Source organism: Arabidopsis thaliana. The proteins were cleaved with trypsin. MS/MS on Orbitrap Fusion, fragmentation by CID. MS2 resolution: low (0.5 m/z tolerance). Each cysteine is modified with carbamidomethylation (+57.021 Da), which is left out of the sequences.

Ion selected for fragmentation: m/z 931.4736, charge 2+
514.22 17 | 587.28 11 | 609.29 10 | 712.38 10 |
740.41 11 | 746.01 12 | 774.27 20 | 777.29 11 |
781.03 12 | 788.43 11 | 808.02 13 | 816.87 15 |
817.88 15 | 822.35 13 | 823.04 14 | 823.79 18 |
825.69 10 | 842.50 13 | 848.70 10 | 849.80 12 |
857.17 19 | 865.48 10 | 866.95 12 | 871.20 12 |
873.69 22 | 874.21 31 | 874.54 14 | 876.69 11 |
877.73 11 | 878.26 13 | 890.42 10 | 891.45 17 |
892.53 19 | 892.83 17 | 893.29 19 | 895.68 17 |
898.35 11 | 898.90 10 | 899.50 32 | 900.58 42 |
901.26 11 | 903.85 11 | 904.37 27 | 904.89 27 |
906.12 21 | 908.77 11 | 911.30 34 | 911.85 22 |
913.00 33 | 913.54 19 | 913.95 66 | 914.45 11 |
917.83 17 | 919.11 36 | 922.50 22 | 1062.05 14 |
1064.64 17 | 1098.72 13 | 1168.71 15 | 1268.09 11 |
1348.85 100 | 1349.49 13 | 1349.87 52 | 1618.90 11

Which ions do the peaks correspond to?
- 1348.85: y12
- 922.50: precursor-H2O^2
- 891.45: b9-NH3
- 514.22: b5
- 823.04: b15^2 or y15-H2O^2
- 740.41: b7
- 890.42: b9-H2O
- 712.38: y6 or a7

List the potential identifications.
AKTNVPEPAELSEFMAK, near certain